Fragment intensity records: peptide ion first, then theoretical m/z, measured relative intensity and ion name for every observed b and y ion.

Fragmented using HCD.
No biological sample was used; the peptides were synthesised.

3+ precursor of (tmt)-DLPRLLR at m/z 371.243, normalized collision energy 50
175.119  49% "y1"
288.203  10% "y2"
327.724  3% "y5²⁺"
345.197  100% "b1"
356.221  2% "b4²⁺"
384.266  6% "y6²⁺"
401.287  9% "y3"
458.281  12% "b2"

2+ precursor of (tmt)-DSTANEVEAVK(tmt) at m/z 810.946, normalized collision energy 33
345.197  44% "b1"
376.276  100% "y1"
432.229  17% "b2"
475.344  23% "y2"
533.277  22% "b3"
546.381  36% "y3"
604.314  20% "b4"
675.424  38% "y4"
718.357  28% "b5"
774.492  21% "y5"
847.399  45% "b6"
903.535  12% "y6"
946.468  28% "b7"
1017.578  18% "y7"
1075.510  28% "b8"
1146.548  27% "b9"
1245.616  13% "b10"

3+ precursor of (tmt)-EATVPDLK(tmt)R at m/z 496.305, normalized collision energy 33
175.119  18% "y1"
266.692  1% "y2²⁺"
323.234  100% "y3²⁺"
359.213  7% "b1"
429.274  4% "y5²⁺"
430.250  5% "b2"
478.808  1% "y6²⁺"
529.332  1% "y7²⁺"
531.298  16% "b3"
564.851  5% "y8²⁺"
630.366  12% "b4"
656.897  5% "b8²⁺"
842.446  11% "b6"
857.541  3% "y5"

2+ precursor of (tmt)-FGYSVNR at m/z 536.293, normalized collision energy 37
175.119  97% "y1"
289.162  7% "y2"
377.239  23% "b1"
388.230  6% "y3"
434.260  21% "b2"
475.262  10% "y4"
597.323  46% "b3"
638.326  7% "y5"
684.355  100% "b4"
695.347  45% "y6"
783.424  31% "b5"
897.467  34% "b6"

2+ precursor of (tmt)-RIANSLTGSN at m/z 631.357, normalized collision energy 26
133.061  22% "y1"
220.093  15% "y2"
277.114  15% "y3"
378.162  16% "y4"
442.779  11% "b6²⁺"
493.303  41% "b7²⁺"
521.814  29% "b8²⁺"
565.330  100% "b9²⁺"
578.278  6% "y6"
771.467  7% "b5"
884.552  30% "b6"
985.599  25% "b7"
1042.621  23% "b8"
1129.653  18% "b9"

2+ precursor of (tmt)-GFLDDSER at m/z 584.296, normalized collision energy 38
175.119  100% "y1"
287.192  18% "b1"
304.162  5% "y2"
391.194  93% "y3"
434.260  24% "b2"
506.221  40% "y4"
547.344  14% "b3"
621.247  3% "y5"
662.371  28% "b4"
734.332  3% "y6"
777.398  35% "b5"
864.430  8% "b6"
881.400  2% "y7"
993.473  8% "b7"

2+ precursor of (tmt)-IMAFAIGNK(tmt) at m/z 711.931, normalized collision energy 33
343.254  100% "b1"
376.276  26% "y1"
474.295  50% "b2"
490.319  15% "y2"
545.332  50% "b3"
547.340  77% "y3"
660.424  31% "y4"
692.400  33% "b4"
731.461  34% "y5"
763.437  35% "b5"
876.521  18% "b6"
878.530  22% "y6"
933.543  5% "b7"
949.567  18% "y7"
1047.586  4% "b8"
1080.607  26% "y8"